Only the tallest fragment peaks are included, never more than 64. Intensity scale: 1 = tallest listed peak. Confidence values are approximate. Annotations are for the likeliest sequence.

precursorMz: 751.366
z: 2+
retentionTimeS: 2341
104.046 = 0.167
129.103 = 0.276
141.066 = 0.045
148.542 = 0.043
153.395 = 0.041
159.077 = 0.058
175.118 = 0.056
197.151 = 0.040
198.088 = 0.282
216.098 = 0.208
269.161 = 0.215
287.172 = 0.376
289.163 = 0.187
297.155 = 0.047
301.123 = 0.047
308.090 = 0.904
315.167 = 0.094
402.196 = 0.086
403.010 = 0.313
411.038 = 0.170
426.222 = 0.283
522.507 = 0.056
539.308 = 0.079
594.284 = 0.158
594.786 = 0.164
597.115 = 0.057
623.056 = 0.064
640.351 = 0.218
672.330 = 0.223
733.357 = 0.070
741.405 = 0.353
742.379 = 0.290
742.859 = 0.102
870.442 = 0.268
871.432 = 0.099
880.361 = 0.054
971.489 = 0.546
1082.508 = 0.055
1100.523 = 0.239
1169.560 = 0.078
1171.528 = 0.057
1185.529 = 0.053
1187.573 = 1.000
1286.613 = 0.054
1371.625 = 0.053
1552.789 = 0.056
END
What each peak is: {"141.066": "b2-H2O", "159.077": "b2", "175.118": "y1", "198.088": "b3-H2O", "216.098": "b3", "287.172": "a4", "289.163": "y2", "297.155": "b4-H2O", "315.167": "b4", "402.196": "b5", "426.222": "y3", "539.308": "y4", "594.284": "y10 2+", "594.786": "y10 2+ 13C", "640.351": "y5", "672.330": "y12 2+", "741.405": "y6", "742.859": "parent-NH3 2+", "870.442": "y7", "971.489": "y8", "1082.508": "y9-H2O", "1100.523": "y9", "1169.560": "y10-H2O", "1187.573": "y10", "1286.613": "y11"}
Proposed peptides:
#1 GTGVSETETTLHNR, probability 99%
Elemental formula: C60H100N20O25 | Calculated mass: 1500.7168 Da | Bond coverage: 12 of 13 | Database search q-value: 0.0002 | Observed mass: 1500.717 Da | Order taken from the database: G1-T2

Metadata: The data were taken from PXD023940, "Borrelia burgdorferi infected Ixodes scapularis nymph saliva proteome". The sample: organism: Ixodes scapularis; material: saliva. Digested with trypsin. Spectra from Q Exactive.